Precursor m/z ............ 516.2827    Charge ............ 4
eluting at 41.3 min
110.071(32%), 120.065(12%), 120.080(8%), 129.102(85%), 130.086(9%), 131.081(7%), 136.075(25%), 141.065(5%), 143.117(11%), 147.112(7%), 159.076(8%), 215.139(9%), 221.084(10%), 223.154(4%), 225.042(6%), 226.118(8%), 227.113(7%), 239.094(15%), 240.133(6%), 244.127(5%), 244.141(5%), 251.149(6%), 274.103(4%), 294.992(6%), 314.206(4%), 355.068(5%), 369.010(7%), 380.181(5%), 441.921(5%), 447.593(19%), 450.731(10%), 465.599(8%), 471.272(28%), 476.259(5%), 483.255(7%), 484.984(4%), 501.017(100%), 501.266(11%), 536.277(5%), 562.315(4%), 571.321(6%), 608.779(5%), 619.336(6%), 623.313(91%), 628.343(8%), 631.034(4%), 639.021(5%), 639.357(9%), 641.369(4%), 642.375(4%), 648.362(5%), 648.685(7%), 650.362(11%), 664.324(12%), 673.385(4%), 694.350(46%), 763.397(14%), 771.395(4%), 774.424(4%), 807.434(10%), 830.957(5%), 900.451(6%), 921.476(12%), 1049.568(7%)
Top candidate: TGDKVYVHLKNLASRPYT (99%)
Molecular formula: C93H148N26O27; Calculated mass: 2061.1007 Da; Matched intensity: 48%; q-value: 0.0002; Taxon: Homo sapiens; Observed mass: 2061.102 Da
Fragment annotation: 120.07 y1 | 380.18 y3 | 536.28 y4 | 623.31 y5 | 694.35 y6 | 807.43 y7 | 921.48 y8 | 1049.57 y9 | 650.36 y11++ | 830.96 y14++ | 159.08 b2 | 274.10 b3 | 501.27 b5 | 664.32 b6 | 763.40 b7 | 900.45 b8 | 450.73 b8++ | 571.32 b10++ | 628.34 b11++ | 141.07 b2-H2O | 483.26 b5-H2O | 562.32 b10-H2O++ | 619.34 b11-H2O++ | 131.08 a2 | 223.15 internal HL-CO | 244.13 internal DK | 244.14 internal SR | 251.15 internal HL | 110.07 immonium H | 136.08 immonium Y

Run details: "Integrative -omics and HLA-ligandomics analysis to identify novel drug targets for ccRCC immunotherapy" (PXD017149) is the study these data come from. The sample was obtained from Homo sapiens. Sample details: material: tumor tissue; clinical group: clear cell renal cell carcinoma; extract: HLA class II peptides (Tü39 and L243 immunoprecipitation). Take into account that no protease digestion was applied to these peptides. Instrument: LTQ Orbitrap, HCD.